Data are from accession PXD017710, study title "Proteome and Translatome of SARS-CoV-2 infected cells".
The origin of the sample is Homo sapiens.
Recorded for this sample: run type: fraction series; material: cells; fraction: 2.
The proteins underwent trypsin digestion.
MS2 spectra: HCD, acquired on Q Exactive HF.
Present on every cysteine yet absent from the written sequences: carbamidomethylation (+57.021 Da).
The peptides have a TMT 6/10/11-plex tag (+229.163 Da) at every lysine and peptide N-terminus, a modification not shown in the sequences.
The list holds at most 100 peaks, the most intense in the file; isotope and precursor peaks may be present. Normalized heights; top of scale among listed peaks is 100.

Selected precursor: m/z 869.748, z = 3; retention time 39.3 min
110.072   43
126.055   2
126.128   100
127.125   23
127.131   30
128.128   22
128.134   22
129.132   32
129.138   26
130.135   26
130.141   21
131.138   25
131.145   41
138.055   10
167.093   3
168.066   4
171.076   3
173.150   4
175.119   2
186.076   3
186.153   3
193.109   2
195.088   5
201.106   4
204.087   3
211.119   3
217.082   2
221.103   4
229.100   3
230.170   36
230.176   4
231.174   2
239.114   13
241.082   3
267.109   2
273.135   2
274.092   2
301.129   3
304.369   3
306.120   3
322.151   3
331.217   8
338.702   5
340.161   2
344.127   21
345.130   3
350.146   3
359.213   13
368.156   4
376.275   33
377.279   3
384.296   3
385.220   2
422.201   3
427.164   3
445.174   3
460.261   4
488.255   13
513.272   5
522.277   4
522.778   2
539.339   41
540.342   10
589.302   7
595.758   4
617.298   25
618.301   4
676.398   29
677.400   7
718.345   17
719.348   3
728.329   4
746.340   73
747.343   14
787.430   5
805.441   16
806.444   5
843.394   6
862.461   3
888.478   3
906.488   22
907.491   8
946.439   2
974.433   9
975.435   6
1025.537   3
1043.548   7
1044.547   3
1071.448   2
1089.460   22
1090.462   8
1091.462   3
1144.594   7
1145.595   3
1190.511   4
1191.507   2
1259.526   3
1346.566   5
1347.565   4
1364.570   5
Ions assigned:
y(1) +K: 376.275
y(2) +Y: 539.339
y(3) +H: 676.398
y(3)²⁺: 338.702
y(4) +E: 805.441
y(5) +T: 906.488
y(6) +H: 1043.548
y(6)²⁺: 522.277
y(7) +T: 1144.594
b(1) +E: 359.213
b(2) +E: 488.255
b(3) +E: 617.298
b(4) +E: 746.340
b(5) +P: 843.394
b(6) +M: 974.433
b(7) +D: 1089.460
b(8) +T: 1190.511
b(10) +SS: 1364.570
y(4)-H2O: 787.430
y(5)-H2O: 888.478
y(6)-H2O: 1025.537
y(6)-H2O²⁺: 513.272
b(4)-H2O: 728.329
b(7)-H2O: 1071.448
b(9)-H2O: 1259.526
b(10)-H2O: 1346.566
a(1): 331.217
a(2): 460.261
a(3): 589.302
a(4): 718.345
a(6): 946.439
int. PM-CO: 201.106
int. TH-CO: 211.119
int. DT: 217.082
int. TH-H2O: 221.103
int. PM: 229.100
int. TH: 239.114
int. EH: 267.109
int. HY-CO: 273.135
int. HY: 301.129
int. THT-H2O: 322.151
int. THT: 340.161
int. PMD: 344.127
int. HTE-H2O: 350.146
int. HTE: 368.156
int. PMDT: 445.174
imm H: 110.072
tag ion: 230.170
reporter ion: 126.128
reporter ion: 127.125
reporter ion: 127.131
reporter ion: 128.128
reporter ion: 128.134
reporter ion: 129.132
reporter ion: 129.138
reporter ion: 130.135
reporter ion: 130.141
reporter ion: 131.138
reporter ion: 131.145
tag ion 13C: 231.174
int. PMD 13C: 345.130
y(1) 13C: 377.279
y(6)²⁺ 13C: 522.778
y(2) 13C: 540.342
b(3) 13C: 618.301
y(3) 13C: 677.400
a(4) 13C: 719.348
b(4) 13C: 747.343
y(4) 13C: 806.444
y(5) 13C: 907.491
b(6) 13C: 975.435
y(6) 13C: 1044.547
b(7) 13C: 1090.462
b(7) 13C2: 1091.462
y(7) 13C: 1145.595
b(8) 13C: 1191.507
b(10)-H2O 13C: 1347.565
First choice: EEEEPMDTSSVTHTEHYK - 99%
PTMs: only the fixed ones
Calculated mass: 2606.2212 Da
Organism: Homo sapiens
Neutral mass: 2606.222 Da
Residues the ladder does not order: none